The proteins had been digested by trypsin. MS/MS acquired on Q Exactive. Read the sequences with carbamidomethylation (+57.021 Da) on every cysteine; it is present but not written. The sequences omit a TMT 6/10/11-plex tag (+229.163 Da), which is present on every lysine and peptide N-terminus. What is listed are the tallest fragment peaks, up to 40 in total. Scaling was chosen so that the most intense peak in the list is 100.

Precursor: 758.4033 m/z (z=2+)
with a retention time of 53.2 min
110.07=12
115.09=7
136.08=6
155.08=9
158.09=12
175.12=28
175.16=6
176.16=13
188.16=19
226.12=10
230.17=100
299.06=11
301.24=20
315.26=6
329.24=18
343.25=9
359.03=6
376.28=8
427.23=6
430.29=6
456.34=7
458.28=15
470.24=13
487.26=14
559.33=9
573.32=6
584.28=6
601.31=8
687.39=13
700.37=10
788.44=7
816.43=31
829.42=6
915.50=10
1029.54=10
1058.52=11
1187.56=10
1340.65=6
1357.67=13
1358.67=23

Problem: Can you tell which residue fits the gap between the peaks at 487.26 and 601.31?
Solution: The peaks are 114.05 apart, matching asparagine (N) with residue mass 114.04.

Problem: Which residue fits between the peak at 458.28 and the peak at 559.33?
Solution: Peak-to-peak difference 101.05; matches threonine (T), residue mass 101.05.

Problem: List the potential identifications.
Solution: VETQEVNPGASR (high)

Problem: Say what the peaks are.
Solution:
mz,ion
155.08,int(PG)
158.09,y1-NH3
175.12,y1
226.12,int(PGA)
230.17,tag ion
301.24,a1
329.24,b1
430.29,a2
458.28,b2
470.24,y5-NH3
487.26,y5
559.33,b3
584.28,y6-NH3
601.31,y6
687.39,b4
700.37,y7
788.44,a5
816.43,b5
829.42,y8
915.50,b6
1029.54,b7
1058.52,y10
1187.56,y11

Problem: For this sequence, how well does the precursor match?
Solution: The theoretical m/z is 758.4019, which gives an error of +1.9 ppm.

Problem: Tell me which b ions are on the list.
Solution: b1, b2, b3, b4, b5, b6 and b7.

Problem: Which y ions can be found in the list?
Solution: y1, y5, y6, y7, y8, y10 and y11.